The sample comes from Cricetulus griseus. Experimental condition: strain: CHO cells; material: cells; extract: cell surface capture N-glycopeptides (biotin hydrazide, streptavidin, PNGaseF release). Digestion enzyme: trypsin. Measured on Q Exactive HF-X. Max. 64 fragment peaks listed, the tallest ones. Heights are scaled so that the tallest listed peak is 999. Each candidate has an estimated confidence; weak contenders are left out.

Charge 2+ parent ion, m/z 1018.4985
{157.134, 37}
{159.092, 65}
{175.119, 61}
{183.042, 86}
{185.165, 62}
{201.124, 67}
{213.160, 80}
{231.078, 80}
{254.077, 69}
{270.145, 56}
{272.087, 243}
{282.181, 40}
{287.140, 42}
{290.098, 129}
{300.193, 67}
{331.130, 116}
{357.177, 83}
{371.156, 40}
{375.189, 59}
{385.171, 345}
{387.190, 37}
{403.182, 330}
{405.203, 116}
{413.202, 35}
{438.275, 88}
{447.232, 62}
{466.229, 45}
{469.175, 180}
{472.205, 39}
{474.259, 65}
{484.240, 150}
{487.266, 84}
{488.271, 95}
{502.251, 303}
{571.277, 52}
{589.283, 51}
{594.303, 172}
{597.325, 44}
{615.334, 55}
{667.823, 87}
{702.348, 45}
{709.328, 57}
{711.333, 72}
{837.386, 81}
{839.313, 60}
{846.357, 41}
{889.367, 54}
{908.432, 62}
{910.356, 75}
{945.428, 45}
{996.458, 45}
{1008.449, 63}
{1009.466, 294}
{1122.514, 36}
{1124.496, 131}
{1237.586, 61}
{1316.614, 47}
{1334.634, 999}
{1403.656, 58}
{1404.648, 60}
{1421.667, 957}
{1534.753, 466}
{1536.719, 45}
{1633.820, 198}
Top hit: DSSIVISPLDTAQN(deam)FSANR (prob. 99%)
Modified residues: deamidation on N14; Elemental formula: C86H138N24O33; Share of listed intensity explained: 75%
Ions assigned: 1334.634 -> y12, 1421.667 -> y13, 1534.753 -> y14, 385.171 -> b4-H2O, 403.182 -> b4, 502.251 -> b5, 1009.466 -> y9, 272.087 -> b3-H2O, 1633.820 -> y15, 594.303 -> y5, 484.240 -> b5-H2O, 1124.496 -> y10, 290.098 -> b3, 667.823 -> y12^2+, 837.386 -> y7, 213.160 -> int. IV, 711.333 -> y13^2+, 201.124 -> int. SI, 300.193 -> int. SIV, 474.259 -> a5, 908.432 -> y8, 447.232 -> y4, 185.165 -> int. IV-CO, 1237.586 -> y11, 175.119 -> y1, 1404.648 -> y13-NH3, 375.189 -> a4, 1403.656 -> y13-H2O, 709.328 -> y6, 615.334 -> b6, 1316.614 -> y12-H2O, 597.325 -> b6-H2O, 282.181 -> int. SIV-H2O, 413.202 -> int. SPLD